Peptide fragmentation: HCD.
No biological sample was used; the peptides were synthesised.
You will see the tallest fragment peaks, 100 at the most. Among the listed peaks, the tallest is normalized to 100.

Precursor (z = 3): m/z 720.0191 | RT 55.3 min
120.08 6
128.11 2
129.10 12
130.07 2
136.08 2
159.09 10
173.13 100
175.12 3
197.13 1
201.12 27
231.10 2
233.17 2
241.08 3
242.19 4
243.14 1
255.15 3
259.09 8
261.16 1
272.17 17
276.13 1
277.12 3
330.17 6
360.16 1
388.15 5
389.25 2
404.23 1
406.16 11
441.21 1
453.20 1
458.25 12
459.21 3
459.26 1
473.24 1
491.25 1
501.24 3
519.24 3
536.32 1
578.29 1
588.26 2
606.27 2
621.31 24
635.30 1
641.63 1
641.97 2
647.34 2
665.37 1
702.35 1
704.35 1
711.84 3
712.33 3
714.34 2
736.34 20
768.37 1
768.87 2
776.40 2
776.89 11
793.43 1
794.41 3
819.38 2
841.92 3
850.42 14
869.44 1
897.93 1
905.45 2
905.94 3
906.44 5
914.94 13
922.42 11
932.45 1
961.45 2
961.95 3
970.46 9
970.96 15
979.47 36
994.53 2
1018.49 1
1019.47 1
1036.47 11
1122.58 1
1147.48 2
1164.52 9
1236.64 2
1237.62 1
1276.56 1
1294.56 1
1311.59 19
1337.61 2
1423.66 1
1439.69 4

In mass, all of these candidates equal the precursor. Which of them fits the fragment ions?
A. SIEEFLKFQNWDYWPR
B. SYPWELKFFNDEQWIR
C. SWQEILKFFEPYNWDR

Option A: SIEEFLKFQNWDYWPR. b and y ions matched in the spectrum: 21 for A, 3 for B and 2 for C.

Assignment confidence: very high, 99%
Interpreted peaks: 120.08 [F immonium]; 136.08 [Y immonium]; 159.09 [W immonium]; 173.13 [a2]; 175.12 [y1]; 201.12 [b2]; 231.10 [EE-CO internal]; 233.17 [FL-CO internal]; 241.08 [EE-H2O internal]; 242.19 [LK internal]; 243.14 [IE internal]; 255.15 [y2-NH3]; 259.09 [EE internal]; 261.16 [FL internal]; 272.17 [y2]; 276.13 [FQ internal]; 277.12 [EF internal]; 330.17 [b3]; 388.15 [EEF-H2O internal]; 389.25 [FLK internal]; 404.23 [KFQ internal]; 406.16 [EEF internal]; 453.20 [y6-NH3++]; 458.25 [y3]; 459.21 [b4]; 519.24 [IEEF internal]; 536.32 [FLKF internal]; 588.26 [b5-H2O]; 606.27 [b5]; 621.31 [y4]; 714.34 [precursor-NH3+++]; 736.34 [y5]; 768.37 [y11-NH3++]; 768.87 [y11-NH3++ M+1]; 776.89 [y11++]; 841.92 [y12-NH3++]; 850.42 [y12++]; 905.94 [y13-H2O++]; 906.44 [y13-NH3++]; 914.94 [y13++]; 922.42 [y6]; 970.46 [y14-H2O++]; 970.96 [y14-NH3++]; 979.47 [y14++]; 994.53 [b8]; 1036.47 [y7]; 1122.58 [b9]; 1164.52 [y8]; 1236.64 [b10]; 1294.56 [y9-NH3]; 1311.59 [y9]; 1439.69 [y10]